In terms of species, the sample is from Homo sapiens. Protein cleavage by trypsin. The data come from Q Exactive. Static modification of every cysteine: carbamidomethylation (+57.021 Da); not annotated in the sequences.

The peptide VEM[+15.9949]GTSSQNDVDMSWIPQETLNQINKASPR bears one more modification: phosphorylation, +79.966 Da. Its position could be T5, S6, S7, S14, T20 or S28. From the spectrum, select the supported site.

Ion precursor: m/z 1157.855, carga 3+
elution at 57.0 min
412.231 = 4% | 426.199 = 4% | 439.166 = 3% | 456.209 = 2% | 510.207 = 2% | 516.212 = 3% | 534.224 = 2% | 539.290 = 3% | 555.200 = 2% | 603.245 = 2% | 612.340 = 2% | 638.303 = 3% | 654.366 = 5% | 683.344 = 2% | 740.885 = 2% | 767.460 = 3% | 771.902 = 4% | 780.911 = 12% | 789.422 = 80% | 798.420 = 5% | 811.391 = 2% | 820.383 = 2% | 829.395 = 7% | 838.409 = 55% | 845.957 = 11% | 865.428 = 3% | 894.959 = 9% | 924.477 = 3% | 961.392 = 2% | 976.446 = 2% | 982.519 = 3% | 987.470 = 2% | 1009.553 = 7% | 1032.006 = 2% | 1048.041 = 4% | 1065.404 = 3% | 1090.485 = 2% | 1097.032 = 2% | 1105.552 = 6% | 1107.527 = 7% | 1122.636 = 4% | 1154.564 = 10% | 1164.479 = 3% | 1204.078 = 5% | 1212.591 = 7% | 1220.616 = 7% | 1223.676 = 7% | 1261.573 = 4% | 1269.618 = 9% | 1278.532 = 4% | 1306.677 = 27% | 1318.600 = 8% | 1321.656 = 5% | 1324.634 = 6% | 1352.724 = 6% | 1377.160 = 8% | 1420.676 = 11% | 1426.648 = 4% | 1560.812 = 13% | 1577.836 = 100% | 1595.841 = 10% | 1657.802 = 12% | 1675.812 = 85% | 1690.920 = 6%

Agreement with y7 at 865.428, y9 at 1107.527 and y10 at 1220.616 is found for S28 but not for T20. The assignment to S28 agrees with y14 2+ at 838.409, y15 2+ at 894.959 and y14 at 1675.812, while the assignment to S14 does not. For y14 2+ at 838.409, y19 2+ at 1154.564 and y14 at 1675.812, S28 gives a match and placement on S7 gives none. The site is S28: VEM[+15.9949]GTSSQNDVDMSWIPQETLNQINKAS[+79.9663]PR.

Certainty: 0.99
Fragment assignments:
412.231: y4-H3PO4
439.166: y3
456.209: int(PQET)
510.207: y4
516.212: b5-H2O
534.224: b5
603.245: b6-H2O
612.340: y11-H3PO4 2+
638.303: y5
654.366: y6-H3PO4
740.885: y13-H3PO4 2+
767.460: y7-H3PO4
789.422: y14-H3PO4 2+
829.395: y14-H2O 2+
838.409: y14 2+
845.957: y15-H3PO4 2+
865.428: y7
894.959: y15 2+
976.446: y8-NH3
982.519: y17-H3PO4 2+
1009.553: y9-H3PO4
1048.041: y18-H3PO4 2+
1065.404: b10
1090.485: y9-NH3
1097.032: y18 2+
1105.552: y19-H3PO4 2+
1107.527: y9
1122.636: y10-H3PO4
1154.564: y19 2+
1164.479: b11
1204.078: y20 2+
1212.591: y21-H3PO4 2+
1220.616: y10
1223.676: y11-H3PO4
1261.573: y21 2+
1269.618: y22-H3PO4 2+
1318.600: y22 2+
1321.656: y11
1352.724: y12-H3PO4
1377.160: y24-H3PO4 2+
1420.676: y25-H3PO4 2+
1577.836: y14-H3PO4
1657.802: y14-H2O
1675.812: y14
1690.920: y15-H3PO4